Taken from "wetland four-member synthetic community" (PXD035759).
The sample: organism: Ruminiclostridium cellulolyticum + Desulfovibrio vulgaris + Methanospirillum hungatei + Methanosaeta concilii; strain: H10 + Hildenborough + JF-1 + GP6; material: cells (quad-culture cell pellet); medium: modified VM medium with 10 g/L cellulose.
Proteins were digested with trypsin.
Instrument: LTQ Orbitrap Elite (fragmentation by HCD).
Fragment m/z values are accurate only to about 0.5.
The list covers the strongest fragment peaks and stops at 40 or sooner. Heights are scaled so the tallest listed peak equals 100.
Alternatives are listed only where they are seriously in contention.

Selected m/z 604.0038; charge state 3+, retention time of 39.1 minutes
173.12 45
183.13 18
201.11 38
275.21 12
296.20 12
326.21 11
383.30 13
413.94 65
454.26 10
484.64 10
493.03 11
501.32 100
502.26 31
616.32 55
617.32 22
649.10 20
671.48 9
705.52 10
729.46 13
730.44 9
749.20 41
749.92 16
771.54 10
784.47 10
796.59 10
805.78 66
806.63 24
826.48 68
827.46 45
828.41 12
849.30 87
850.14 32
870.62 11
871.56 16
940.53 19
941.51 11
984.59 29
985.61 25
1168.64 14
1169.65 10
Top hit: ISLSIKEVNPIDPEGAK
Confidence: almost certain
Protein match: 4-hydroxy-3-methylbut-2-enyl diphosphate reductase (ispH, B8I2T6)
Residues: 625-641
Ion assignments: {"y3": 275.21, "y5": 501.32, "y6": 616.32, "y7": 729.46, "y8": 826.48, "y8++": 413.94, "y9": 940.53, "y11": 1168.64, "y12++": 649.10, "y13++": 705.52, "y14++": 749.20, "y15++": 805.78, "y16++": 849.30, "b2": 201.11, "b7": 771.54, "b8": 870.62, "b9": 984.59, "b9++": 493.03, "y15-H2O++": 796.59, "b2-H2O": 183.13, "b3-H2O": 296.20, "b4-H2O": 383.30, "a2": 173.12, "y5 iso1": 502.26, "y6 iso1": 617.32, "y8 iso1": 827.46, "y9 iso1": 941.51, "y11 iso1": 1169.65}